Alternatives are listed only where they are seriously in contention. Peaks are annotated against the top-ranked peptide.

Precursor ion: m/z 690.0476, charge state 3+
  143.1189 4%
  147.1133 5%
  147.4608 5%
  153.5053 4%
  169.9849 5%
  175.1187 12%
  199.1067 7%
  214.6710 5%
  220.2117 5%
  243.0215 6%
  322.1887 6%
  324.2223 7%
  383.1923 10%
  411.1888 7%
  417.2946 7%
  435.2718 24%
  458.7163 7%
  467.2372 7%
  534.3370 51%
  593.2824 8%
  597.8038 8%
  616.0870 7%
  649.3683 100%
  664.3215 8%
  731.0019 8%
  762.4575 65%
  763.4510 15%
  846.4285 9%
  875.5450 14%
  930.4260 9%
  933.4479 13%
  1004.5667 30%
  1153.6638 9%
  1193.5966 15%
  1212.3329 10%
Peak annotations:
- y1 +R, 175.1187
- y2 +F, 322.1887
- y3 +L, 435.2718
- y4 +V, 534.3370
- y5 +N(deam), 649.3683
- y6 +L, 762.4575
- y7 +L, 875.5450
- y8 +E, 1004.5667
- b5, 593.2824
- b6 +A, 664.3215
- b11, 1193.5966
- b8-H2O, 846.4285
- b9-H2O, 933.4479
- b9-H2O^2+, 467.2372
Candidate: AQHQQALSSLELLN(deam)VLFR (confidence 99%)
PTMs: deamidation on N14; Cleavages seen: 10 of 17; Protein's organism: Homo sapiens; Observed mass: 2067.121 Da; Residues whose order the peaks leave open: A1-Q5, L7-L10

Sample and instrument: The sample was prepared from Homo sapiens. Proteins were subjected to digestion with trypsin. Peptides were fragmented with HCD.